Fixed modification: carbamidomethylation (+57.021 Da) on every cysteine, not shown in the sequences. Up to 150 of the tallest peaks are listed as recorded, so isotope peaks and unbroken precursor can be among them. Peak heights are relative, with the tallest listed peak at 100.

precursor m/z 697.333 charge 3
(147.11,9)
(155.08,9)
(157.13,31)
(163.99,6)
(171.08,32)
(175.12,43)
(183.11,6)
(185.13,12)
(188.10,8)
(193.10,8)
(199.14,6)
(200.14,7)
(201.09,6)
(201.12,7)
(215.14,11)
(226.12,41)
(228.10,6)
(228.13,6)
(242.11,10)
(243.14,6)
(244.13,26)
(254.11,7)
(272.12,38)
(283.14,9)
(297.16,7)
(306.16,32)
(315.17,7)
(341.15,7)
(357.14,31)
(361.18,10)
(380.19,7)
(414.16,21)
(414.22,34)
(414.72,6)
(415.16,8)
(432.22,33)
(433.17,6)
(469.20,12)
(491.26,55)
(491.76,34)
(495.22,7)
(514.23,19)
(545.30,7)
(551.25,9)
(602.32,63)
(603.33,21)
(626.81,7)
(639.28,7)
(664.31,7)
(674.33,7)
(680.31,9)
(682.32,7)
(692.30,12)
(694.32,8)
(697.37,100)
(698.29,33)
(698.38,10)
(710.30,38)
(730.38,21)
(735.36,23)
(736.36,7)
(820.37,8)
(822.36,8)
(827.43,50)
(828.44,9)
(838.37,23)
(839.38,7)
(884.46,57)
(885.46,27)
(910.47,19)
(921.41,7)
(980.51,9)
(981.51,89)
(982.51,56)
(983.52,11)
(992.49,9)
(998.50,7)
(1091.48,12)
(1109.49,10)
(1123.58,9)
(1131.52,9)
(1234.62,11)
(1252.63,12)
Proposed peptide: GSPGADGPAGSPGTPGPQGIAGQ[Deamidated]R (95%)
Modified residues: deamidation on Q23; Molecular formula: C86H136N28O33; Intensity explained: 55%; Backbone bonds with an ion: 12 of 23; Source protein: Collagen alpha-1(I) chain (Col1a1, P11087); Location: 924-947; Protein's organism: Mus musculus; Observed mass: 2088.977 Da; Residues the ladder does not order: G1-P3, G4-P8, G10-T14, G22-Q23
What each peak is: 175.12 is y1 +R | 361.18 is y3 +GQ[Deamidated] | 432.22 is y4 +A | 545.30 is y5 +I | 602.32 is y6 +G | 730.38 is y7 +Q | 827.43 is y8 +P | 414.22 is y8^2+ | 884.46 is y9 +G | 981.51 is y10 +P | 491.26 is y10^2+ | 242.11 is b3 +GSP | 639.28 is b8 | 710.30 is b9 +A | 1109.49 is b14 | 692.30 is b9-H2O | 1091.48 is b14-H2O | 682.32 is a9 | 155.08 is internal PG | 157.13 is internal IA-CO | 185.13 is internal IA | 226.12 is internal PQ | 283.14 is internal GPQ | 341.15 is internal PGAD | 380.19 is internal PGPQ | 495.22 is internal PGADGP | 414.72 is y8^2+ 13C | 491.76 is y10^2+ 13C | 603.33 is y6 13C | 828.44 is y8 13C | 885.46 is y9 13C | 982.51 is y10 13C | 983.52 is y10 13C2

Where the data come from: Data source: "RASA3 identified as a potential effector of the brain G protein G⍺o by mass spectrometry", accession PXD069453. The sample was obtained from Mus musculus. The study asks whether activated Gαo directly binds effector proteins in the brain. Gαo complexes were immunopurified from mouse brain lysates pretreated with GDP or GTPγS, with control IgG immunoprecipitations as negative controls, in triplicate, and analysed by LC-MS/MS to find proteins enriched with active Gαo. The sample was digested using trypsin. Instrument of acquisition: Q Exactive Plus.